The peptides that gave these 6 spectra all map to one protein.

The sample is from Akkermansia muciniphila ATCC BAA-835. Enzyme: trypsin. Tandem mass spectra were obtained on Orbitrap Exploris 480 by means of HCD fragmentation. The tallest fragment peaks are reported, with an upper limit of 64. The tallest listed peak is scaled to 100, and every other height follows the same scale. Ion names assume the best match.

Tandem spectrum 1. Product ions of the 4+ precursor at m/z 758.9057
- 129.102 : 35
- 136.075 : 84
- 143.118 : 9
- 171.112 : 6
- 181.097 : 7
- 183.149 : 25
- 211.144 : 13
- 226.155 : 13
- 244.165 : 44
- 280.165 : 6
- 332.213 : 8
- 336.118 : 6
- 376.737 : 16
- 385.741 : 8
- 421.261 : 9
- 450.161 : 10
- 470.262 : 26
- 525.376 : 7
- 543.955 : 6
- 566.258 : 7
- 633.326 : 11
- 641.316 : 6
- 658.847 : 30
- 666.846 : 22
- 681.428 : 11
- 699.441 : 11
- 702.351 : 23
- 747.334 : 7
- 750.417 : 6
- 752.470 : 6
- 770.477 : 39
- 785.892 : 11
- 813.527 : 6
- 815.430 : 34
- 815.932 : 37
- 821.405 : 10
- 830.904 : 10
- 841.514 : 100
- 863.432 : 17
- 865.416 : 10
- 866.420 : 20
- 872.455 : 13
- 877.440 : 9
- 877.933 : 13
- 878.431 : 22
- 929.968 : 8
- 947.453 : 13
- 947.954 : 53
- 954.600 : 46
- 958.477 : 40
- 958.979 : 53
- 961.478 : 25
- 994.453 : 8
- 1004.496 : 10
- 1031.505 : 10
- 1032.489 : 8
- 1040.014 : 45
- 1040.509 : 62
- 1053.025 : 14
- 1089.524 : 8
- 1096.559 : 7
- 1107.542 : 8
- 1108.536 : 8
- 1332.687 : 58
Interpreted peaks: 129.102 = y1-H2O; 136.075 = Y immonium; 226.155 = y2-H2O; 244.165 = y2; 336.118 = int(YGD); 376.737 = b8-H2O++; 385.741 = b8++; 421.261 = b9++; 450.161 = int(YGDN); 470.262 = y4; 525.376 = b5; 543.955 = y14+++; 633.326 = y5; 666.846 = y11++; 681.428 = b7-H2O; 699.441 = b7; 747.334 = y6-NH3; 752.470 = b8-H2O; 770.477 = b8; 815.430 = y14++; 815.932 = y14++ isotope; 841.514 = b9; 865.416 = y7; 872.455 = y15++; 929.968 = y16++; 954.600 = b10; 958.477 = y17++; 958.979 = y17++ isotope; 994.453 = y8; 1031.505 = y18-NH3++; 1040.014 = y18++; 1040.509 = y18++ isotope; 1089.524 = y9-H2O; 1096.559 = y19++; 1107.542 = y9; 1108.536 = y9 isotope; 1332.687 = y11
Shortlist:
  KIVLASSAAIYGDNPTVPKLETMYPEPK, 99%

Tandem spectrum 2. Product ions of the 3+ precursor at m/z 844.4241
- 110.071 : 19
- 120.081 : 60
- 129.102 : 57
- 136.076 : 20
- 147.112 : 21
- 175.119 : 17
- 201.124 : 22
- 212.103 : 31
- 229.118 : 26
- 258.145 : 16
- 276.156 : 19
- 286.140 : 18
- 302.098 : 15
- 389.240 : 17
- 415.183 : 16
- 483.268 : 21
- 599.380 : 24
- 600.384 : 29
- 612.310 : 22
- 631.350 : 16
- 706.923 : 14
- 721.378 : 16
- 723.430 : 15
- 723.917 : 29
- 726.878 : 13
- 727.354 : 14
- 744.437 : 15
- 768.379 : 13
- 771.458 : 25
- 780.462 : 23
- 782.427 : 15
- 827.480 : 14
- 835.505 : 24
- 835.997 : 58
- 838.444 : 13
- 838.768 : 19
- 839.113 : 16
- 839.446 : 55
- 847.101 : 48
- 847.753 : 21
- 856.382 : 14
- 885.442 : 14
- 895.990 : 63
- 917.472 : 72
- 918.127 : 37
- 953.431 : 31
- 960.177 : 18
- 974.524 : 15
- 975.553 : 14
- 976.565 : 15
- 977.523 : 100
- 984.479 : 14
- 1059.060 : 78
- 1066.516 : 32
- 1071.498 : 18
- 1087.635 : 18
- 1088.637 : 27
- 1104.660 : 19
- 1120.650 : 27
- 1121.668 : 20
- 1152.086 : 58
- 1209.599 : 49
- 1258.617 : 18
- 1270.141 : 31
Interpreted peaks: 120.081 = F immonium; 136.076 = Y immonium; 175.119 = y1; 201.124 = a2; 229.118 = b2; 258.145 = a3; 286.140 = b3; 302.098 = int(DGE); 415.183 = b4; 631.350 = y6; 744.437 = y7; 782.427 = y14++; 839.446 = y15++; 895.990 = y16++; 977.523 = y17++; 1059.060 = y18++; 1152.086 = y20++; 1209.599 = y21++
Shortlist:
  LDGEYYLNMFRAEGKINTAAVR, 90%
Probable co-eluting peptide: SSDIIHDGAGLFSGLPNPMTVGRYHSLVVQSKEDEPNPR [z=5] - 483.268 = y4; 612.310 = y5; 856.382 = y7; 953.431 = b10; 984.479 = y8; 1066.516 = b11

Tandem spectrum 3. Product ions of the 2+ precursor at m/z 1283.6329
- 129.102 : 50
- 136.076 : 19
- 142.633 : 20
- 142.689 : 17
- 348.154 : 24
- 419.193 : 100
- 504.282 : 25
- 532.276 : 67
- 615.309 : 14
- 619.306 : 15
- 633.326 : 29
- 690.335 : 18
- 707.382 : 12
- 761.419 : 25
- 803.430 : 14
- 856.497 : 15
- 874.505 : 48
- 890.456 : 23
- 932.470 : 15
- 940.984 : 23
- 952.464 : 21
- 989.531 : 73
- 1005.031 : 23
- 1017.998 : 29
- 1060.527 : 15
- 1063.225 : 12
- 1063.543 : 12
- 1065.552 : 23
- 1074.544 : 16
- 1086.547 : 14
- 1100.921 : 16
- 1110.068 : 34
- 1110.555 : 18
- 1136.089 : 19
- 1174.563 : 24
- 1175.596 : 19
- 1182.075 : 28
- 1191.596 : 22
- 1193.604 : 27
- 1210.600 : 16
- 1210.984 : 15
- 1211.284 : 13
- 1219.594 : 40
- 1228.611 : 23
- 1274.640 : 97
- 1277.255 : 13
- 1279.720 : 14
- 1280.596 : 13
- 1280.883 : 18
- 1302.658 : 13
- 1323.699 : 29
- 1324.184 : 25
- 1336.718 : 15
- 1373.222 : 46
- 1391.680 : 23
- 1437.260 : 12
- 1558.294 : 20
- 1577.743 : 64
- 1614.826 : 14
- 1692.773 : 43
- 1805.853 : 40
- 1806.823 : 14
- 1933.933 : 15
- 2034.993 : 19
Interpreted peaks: 129.102 = y1-H2O; 136.076 = Y immonium; 348.154 = b3; 419.193 = b4; 504.282 = a5; 532.276 = b5; 615.309 = b6-H2O; 633.326 = b6; 707.382 = y6; 761.419 = b7; 856.497 = b8-H2O; 874.505 = b8; 952.464 = y8; 989.531 = b9; 1017.998 = y17++; 1065.552 = y9; 1074.544 = y18++; 1110.068 = y19++; 1175.596 = b11; 1182.075 = b20++; 1191.596 = y20++; 1228.611 = y10; 1274.640 = precursor-H2O++; 1391.680 = y11; 1577.743 = y13; 1692.773 = y14; 1805.853 = y15; 1933.933 = y16; 2034.993 = y17
Shortlist:
  SPYAITKLDGEYYLNMFRAEGK, 99%

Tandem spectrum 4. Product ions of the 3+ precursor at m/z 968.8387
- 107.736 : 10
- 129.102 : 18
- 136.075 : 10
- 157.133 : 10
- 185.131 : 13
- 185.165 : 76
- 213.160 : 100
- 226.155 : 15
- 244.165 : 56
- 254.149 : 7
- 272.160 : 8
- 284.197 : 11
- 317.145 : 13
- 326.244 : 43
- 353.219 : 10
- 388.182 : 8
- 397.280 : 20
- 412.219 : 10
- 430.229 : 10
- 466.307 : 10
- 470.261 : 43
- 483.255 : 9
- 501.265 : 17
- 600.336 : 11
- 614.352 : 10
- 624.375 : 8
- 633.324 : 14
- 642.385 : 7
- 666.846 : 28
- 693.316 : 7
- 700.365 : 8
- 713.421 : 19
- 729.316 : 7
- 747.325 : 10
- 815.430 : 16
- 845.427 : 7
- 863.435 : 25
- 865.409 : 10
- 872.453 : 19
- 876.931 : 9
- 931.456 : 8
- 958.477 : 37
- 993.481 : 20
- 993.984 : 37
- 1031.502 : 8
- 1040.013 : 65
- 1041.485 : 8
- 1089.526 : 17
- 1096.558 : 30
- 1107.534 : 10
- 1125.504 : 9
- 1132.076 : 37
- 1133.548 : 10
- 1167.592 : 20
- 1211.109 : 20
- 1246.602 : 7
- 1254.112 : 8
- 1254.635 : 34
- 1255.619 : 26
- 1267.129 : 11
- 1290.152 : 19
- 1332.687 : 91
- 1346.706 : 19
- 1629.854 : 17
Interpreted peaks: 129.102 = y1-H2O; 136.075 = Y immonium; 185.165 = a2; 213.160 = b2; 226.155 = y2-H2O; 244.165 = y2; 254.149 = int(LAS-H2O); 272.160 = int(LAS); 284.197 = int(VLA); 317.145 = int(ASSA); 326.244 = b3; 397.280 = b4; 412.219 = int(NPTV); 466.307 = b5-H2O; 470.261 = y4; 624.375 = b7-H2O; 633.324 = y5; 642.385 = b7; 666.846 = y11++; 700.365 = int(PKLETM); 713.421 = b8; 815.430 = y14++; 865.409 = y7; 872.453 = y15++; 958.477 = y17++; 1031.502 = y18-NH3++; 1040.013 = y18++; 1089.526 = y9-H2O; 1096.558 = y19++; 1107.534 = y9; 1132.076 = y20++; 1167.592 = y21++; 1211.109 = y22++; 1290.152 = y24++; 1332.687 = y11; 1629.854 = y14
Shortlist:
  IVLASSAAIYGDNPTVPKLETMYPEPK, 99%

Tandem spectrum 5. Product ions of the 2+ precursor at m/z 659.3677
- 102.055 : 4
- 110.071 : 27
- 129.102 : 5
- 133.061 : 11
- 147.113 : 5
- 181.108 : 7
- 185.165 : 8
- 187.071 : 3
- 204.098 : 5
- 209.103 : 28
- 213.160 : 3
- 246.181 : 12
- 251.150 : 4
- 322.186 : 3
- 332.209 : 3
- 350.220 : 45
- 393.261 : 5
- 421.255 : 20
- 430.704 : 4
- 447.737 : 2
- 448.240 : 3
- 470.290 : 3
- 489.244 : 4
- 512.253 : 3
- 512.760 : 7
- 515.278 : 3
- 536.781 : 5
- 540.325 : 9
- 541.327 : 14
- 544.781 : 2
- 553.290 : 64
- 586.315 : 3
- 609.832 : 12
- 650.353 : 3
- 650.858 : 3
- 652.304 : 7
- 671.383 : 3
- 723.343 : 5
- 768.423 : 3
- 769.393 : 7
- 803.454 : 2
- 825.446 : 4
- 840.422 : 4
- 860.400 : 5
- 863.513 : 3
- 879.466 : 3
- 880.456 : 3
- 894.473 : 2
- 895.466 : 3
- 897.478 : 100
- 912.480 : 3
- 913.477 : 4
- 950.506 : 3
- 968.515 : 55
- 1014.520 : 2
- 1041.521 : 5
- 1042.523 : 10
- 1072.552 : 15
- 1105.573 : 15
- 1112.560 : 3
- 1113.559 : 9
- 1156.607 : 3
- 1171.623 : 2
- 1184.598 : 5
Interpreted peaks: 102.055 = E immonium; 110.071 = H immonium; 129.102 = y1-H2O; 147.113 = y1; 181.108 = int(HA-CO); 185.165 = a2; 209.103 = int(HA); 213.160 = b2; 246.181 = y2; 251.150 = int(LH); 322.186 = int(LHA); 332.209 = b3-H2O; 350.220 = b3; 393.261 = a4; 421.255 = b4; 515.278 = y5; 536.781 = b10++; 544.781 = y10-NH3++; 553.290 = y10++; 586.315 = b11++; 609.832 = y11++; 650.858 = precursor-NH3++; 652.304 = int(PERPGD); 671.383 = y6; 803.454 = b7; 879.466 = y8-H2O; 880.456 = y8-NH3; 897.478 = y8; 950.506 = y9-H2O; 968.515 = y9; 1072.552 = b10; 1105.573 = y10; 1171.623 = b11
Shortlist:
  VLHAPERPGDVK, 99%

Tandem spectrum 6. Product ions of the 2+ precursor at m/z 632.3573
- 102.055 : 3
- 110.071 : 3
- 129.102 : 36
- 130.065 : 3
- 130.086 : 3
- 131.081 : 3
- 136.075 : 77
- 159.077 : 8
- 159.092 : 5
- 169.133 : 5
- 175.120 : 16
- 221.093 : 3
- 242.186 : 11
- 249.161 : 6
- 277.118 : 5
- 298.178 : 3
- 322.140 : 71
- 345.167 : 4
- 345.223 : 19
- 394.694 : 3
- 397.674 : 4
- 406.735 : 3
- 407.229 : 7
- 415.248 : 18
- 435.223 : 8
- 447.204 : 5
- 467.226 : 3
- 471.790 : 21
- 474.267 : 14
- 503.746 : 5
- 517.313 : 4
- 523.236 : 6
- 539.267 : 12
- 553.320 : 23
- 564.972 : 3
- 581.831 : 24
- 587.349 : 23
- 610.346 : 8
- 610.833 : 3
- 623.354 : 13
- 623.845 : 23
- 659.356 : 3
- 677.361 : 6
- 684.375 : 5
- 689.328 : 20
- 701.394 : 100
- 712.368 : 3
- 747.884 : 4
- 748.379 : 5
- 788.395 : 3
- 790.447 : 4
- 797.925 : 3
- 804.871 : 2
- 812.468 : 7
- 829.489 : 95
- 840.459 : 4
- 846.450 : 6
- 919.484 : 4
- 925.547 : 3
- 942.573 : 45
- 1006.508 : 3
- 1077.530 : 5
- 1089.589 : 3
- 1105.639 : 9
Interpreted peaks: 102.055 = E immonium; 131.081 = a2; 136.075 = Y immonium; 159.077 = b2; 175.120 = y1; 221.093 = int(GY); 242.186 = int(LK); 322.140 = b3; 345.223 = y3; 406.735 = y7-NH3++; 407.229 = a4; 415.248 = y7++; 435.223 = b4; 471.790 = y8++; 474.267 = y4; 553.320 = y9++; 581.831 = y10++; 587.349 = y5; 623.354 = precursor-H2O++; 623.845 = precursor-NH3++; 659.356 = b6-H2O; 677.361 = b6; 684.375 = y6-NH3; 701.394 = y6; 790.447 = b7; 812.468 = y7-NH3; 829.489 = y7; 919.484 = b8; 925.547 = y8-NH3; 942.573 = y8; 1089.589 = b10; 1105.639 = y9
Shortlist:
  TGYLKNLEGLR, 99%

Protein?
NAD-dependent epimerase/dehydratase (Amuc_0029, B2UL87).

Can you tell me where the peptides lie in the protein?
TGYLKNLEGLR (35-45), KIVLASSAAIYGDNPTVPKLETMYPEPK (110-137), IVLASSAAIYGDNPTVPKLETMYPEPK (111-137), SPYAITKLDGEYYLNMFRAEGK (138-159), LDGEYYLNMFRAEGKINTAAVR (145-166), VLHAPERPGDVK (260-271).

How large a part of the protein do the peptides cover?
Of 308 residues, they cover 80 (26%).